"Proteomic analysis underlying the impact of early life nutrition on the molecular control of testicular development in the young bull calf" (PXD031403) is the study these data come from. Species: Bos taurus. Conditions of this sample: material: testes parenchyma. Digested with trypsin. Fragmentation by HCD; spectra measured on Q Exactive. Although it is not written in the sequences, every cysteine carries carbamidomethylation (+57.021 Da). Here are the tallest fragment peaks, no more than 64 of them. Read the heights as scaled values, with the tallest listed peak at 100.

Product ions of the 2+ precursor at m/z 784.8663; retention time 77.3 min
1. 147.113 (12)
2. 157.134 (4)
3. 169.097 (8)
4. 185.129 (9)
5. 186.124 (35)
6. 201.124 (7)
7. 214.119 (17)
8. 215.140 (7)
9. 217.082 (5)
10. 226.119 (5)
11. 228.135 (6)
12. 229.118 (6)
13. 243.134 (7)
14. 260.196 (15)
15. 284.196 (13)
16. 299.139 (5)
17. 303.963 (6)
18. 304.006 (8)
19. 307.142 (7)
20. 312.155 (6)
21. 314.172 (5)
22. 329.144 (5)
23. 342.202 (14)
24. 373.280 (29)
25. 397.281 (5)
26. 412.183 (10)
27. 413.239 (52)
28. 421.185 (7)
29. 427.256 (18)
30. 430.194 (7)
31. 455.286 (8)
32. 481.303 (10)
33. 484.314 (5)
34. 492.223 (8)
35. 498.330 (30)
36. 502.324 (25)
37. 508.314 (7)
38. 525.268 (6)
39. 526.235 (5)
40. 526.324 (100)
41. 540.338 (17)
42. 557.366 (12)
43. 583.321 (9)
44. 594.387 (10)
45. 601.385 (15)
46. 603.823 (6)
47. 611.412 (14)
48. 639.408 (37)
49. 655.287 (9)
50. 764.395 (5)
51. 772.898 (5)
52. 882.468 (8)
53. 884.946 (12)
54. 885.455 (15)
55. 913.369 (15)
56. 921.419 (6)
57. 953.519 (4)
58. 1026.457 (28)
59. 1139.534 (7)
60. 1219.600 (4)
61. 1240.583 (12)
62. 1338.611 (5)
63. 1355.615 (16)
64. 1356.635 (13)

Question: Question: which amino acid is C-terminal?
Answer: Lysine (K).

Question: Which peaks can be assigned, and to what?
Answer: 147.113 (y1 +K), 307.142 (y2 +C), 421.185 (y3 +N), 492.223 (y4 +A), 655.287 (y5 +Y), 913.369 (y7 +EE), 1026.457 (y8 +L), 1139.534 (y9 +I), 1240.583 (y10 +T), 1355.615 (y11 +D), 214.119 (b2 +NV), 329.144 (b3 +D), 430.194 (b4 +T), 412.183 (b4-H2O), 525.268 (b5-H2O), 186.124 (a2)

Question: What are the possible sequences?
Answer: NVDTILEEYANCK
Match confidence: high

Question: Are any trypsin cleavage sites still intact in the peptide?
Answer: Missed sites: 0.

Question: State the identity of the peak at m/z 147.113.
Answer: Ion: y1. m/z: 147.113. Corresponds to the last residue (K), charge 1+.

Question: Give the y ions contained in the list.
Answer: y1, y2, y3, y4, y5, y7, y8, y9, y10 and y11.

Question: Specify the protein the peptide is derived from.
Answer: Mortality factor 4-like protein 2 (MORF4L2, A6H7C1), residues 153 to 165.